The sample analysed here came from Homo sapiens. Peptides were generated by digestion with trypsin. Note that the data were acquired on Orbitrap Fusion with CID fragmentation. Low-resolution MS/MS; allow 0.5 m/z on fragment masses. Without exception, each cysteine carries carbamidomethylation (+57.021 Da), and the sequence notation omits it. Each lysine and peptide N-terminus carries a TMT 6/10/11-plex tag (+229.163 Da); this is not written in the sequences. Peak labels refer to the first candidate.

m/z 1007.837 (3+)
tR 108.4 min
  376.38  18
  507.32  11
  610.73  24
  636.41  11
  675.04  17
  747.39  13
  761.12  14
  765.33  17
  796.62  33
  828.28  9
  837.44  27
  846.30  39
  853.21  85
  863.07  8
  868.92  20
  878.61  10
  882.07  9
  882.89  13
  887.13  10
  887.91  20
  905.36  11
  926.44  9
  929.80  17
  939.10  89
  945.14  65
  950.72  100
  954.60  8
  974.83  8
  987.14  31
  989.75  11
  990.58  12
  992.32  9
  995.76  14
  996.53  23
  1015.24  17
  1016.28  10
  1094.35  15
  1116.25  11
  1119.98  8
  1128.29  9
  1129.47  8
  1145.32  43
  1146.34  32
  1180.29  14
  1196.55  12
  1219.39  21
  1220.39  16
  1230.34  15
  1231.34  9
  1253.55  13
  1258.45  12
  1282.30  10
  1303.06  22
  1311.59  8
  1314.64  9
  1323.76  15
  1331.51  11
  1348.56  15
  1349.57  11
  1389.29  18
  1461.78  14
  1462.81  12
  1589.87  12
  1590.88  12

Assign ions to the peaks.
[(846.30, "b14^2"), (837.44, "y12^2"), (1303.06, "y21^2"), (1219.39, "b10"), (376.38, "y1"), (765.33, "y4"), (1015.24, "y6 or y15^2"), (675.04, "b11^2"), (1220.39, "b10+i"), (1323.76, "b22^2"), (1094.35, "y17^2"), (1230.34, "y8"), (1348.56, "b11"), (1461.78, "b12"), (747.39, "b5 or y4-18"), (1462.81, "b12+i"), (1589.87, "b13"), (1590.88, "b13+i"), (1116.25, "y7"), (636.41, "y3"), (1349.57, "b11+i"), (1331.51, "y9"), (905.36, "b7"), (507.32, "y2"), (992.32, "b8"), (1231.34, "y8+i"), (1119.98, "b19-18^2")]

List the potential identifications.
TSSLESASNIELQTTNTSYEEMK (0.99)

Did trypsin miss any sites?
It has none.

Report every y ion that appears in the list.
y1, y2, y3, y4, y7, y8, y9, y12, y17 and y21.